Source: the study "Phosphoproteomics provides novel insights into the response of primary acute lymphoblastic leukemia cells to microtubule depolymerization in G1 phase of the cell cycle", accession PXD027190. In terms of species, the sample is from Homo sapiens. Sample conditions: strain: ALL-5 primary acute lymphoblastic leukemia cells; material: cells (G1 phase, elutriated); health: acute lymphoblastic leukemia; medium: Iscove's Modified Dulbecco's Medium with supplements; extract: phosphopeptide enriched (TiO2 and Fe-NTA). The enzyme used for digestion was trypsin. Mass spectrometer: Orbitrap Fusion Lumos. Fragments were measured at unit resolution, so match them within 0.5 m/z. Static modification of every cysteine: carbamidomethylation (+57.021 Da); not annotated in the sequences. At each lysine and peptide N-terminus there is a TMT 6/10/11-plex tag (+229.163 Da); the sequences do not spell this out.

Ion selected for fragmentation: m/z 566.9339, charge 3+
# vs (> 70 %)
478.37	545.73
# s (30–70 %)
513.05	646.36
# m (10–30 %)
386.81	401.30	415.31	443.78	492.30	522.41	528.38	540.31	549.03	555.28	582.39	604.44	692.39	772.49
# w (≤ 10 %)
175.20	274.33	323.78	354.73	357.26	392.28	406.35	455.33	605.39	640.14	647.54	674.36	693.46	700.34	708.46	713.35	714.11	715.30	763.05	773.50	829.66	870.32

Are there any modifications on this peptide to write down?
Yes, it bears phosphorylation on S7 and oxidation on M10.

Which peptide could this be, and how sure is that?
  FDLSHGS[Phospho]PQM[Oxidation]VR: almost certain

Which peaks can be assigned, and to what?
| m/z | ion |
|---|---|
| 175.20 | y1 |
| 323.78 | y5 2+ |
| 386.81 | y7-H3PO4 2+ |
| 415.31 | b5 2+ |
| 443.78 | b6 2+ |
| 455.33 | y8-H3PO4 2+ |
| 478.37 | b7-H3PO4 2+ |
| 492.30 | b2 |
| 555.28 | y10-H3PO4 2+ |
| 604.44 | y10 2+ |
| 605.39 | b3 |
| 646.36 | y5 |
| 647.54 | y5 iso1 |
| 674.36 | b4-H2O |
| 692.39 | b4 |
| 693.46 | b4 iso1 |
| 713.35 | b10 2+ |
| 715.30 | y6-H3PO4 |
| 763.05 | b11 2+ |
| 772.49 | y7-H3PO4 |
| 773.50 | y7-H3PO4 iso1 |
| 870.32 | y7 |